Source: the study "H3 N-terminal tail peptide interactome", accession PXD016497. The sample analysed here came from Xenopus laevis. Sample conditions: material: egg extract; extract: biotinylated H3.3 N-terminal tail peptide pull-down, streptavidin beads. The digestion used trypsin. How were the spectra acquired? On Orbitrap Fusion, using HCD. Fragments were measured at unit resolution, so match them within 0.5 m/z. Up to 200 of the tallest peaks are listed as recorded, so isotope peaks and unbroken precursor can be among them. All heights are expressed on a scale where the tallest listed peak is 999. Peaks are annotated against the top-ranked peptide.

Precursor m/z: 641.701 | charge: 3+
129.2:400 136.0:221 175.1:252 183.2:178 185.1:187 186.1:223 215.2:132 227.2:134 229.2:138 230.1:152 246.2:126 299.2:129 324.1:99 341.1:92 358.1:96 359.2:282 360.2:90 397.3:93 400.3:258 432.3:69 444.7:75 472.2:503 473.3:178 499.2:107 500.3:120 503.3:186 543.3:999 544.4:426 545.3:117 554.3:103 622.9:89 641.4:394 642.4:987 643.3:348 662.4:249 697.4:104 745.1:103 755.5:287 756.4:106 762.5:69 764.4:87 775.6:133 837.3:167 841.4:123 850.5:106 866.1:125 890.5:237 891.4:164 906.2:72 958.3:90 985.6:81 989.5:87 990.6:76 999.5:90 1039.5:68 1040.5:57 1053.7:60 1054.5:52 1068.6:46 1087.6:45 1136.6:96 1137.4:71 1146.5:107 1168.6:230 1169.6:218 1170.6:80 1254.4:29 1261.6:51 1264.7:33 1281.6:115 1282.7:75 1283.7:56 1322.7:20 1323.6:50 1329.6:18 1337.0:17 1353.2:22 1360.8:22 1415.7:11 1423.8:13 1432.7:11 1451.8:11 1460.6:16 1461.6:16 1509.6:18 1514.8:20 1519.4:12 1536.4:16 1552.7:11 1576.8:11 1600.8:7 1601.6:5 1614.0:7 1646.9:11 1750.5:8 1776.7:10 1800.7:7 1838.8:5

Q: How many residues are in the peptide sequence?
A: Peptide length = 18 residues.

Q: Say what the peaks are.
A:
- 175.1: y1 +R
- 246.2: y2 +A
- 359.2: y3 +I
- 472.2: y4 +I
- 543.3: y5 +A
- 755.5: y7 +LV
- 999.5: y9 +DE
- 500.3: y9++
- 764.4: y14++
- 622.9: y17+++ +KLP
- 186.1: b2 +GK
- 299.2: b3 +L
- 837.3: b8
- 1039.5: b10 +SD
- 1168.6: b11 +E
- 1281.6: b12 +L
- 1451.8: b14 +VA
- 229.2: y2-NH3
- 1068.6: y10-H2O
- 1264.7: b12-NH3
- 866.1: b17-H2O++
- 360.2: y3 iso1
- 473.3: y4 iso1
- 544.4: y5 iso1
- 756.4: y7 iso1
- 1040.5: b10 iso1
- 1282.7: b12 iso1

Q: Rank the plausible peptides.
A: GKLPIVNDSDELVAIIAR
Assignment confidence: near certain, 99%
Also possible: -